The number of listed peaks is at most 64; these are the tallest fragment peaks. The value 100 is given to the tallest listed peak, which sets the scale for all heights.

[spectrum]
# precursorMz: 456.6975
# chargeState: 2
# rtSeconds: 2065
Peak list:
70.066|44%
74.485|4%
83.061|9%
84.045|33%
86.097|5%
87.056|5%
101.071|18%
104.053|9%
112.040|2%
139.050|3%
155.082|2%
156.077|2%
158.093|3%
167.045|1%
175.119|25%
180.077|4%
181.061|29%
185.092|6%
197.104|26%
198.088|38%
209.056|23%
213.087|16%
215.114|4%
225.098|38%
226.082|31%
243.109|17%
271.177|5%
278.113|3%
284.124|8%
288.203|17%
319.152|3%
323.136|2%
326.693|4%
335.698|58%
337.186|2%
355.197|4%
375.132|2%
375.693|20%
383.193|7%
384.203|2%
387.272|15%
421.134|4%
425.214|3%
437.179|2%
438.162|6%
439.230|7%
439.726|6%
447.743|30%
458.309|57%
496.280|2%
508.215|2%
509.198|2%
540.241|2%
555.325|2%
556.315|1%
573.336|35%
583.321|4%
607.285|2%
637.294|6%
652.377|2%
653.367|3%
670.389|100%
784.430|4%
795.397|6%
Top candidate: SGMPDYSR
Probability: 90%
Modifications: none | Elemental formula: C37H57N11O14S | Theoretical neutral mass: 911.3807 Da | Error: -0.3 ppm | Matched intensity: 11% | Protein match: Methionine gamma-lyase (L-methioninase) (PBR_0759, D8DY28) | Location: 66-73 | Organism: Segatella baroniae | Observed mass: 911.380 Da | Order taken from the database: S1-M3, Y6-S7
Fragment ions: 70.066 imm. P, 175.119 y1, 104.053 imm. M, 637.294 y5, 425.214 y3, 319.152 y5²⁺, 158.093 y1-NH3, 540.241 y4
Likely also present: QNPDAVIR [z=2] - 243.109 b2, 288.203 y2, 387.272 y3, 458.309 y4, 573.336 y5, 670.389 y6, 784.430 y7

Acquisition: This sample is of Segatella baroniae B14 origin. The sample: strain: B14; material: cells; medium: M2-B. Protease for the digest: trypsin. These are HCD spectra acquired on Q Exactive HF.